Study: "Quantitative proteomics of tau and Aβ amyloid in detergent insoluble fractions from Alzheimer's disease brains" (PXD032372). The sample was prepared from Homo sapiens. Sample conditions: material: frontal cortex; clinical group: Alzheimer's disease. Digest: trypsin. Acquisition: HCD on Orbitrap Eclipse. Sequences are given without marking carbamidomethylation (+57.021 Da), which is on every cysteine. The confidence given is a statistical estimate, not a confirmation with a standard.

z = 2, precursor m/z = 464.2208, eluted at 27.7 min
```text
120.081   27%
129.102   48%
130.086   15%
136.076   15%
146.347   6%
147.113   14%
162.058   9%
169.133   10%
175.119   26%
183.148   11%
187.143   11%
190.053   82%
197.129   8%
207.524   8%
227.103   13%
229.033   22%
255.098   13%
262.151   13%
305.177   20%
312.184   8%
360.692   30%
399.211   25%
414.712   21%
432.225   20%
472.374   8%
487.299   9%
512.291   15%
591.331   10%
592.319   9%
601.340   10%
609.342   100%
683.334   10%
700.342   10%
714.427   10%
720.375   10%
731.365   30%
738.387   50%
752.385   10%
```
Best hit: (ac)-M(ox)EPLSHR
Match confidence: confident
Next best: none found
Modifications: acetylation on the N-terminus and oxidation on M1 | Monoisotopic mass: 926.4280 Da | Error: -1.0 ppm | From protein: Active breakpoint cluster region-related protein (ABR, Q12979) | Taxon: Homo sapiens | Measured neutral mass: 926.427 Da | Stretches of unproven order: none
Fragment matches:
m/z 162.058: a_1+
m/z 175.119: y_1+
m/z 190.053: b_1+
m/z 227.103: int EP
m/z 255.098: b_2-CH4SO+
m/z 305.177: y_5++
m/z 312.184: y_2+
m/z 360.692: y_6-H2O++
m/z 399.211: y_3+
m/z 512.291: y_4+
m/z 591.331: y_5-H2O+
m/z 592.319: y_5-NH3+
m/z 609.342: y_5+
m/z 720.375: y_6-H2O+
m/z 738.387: y_6+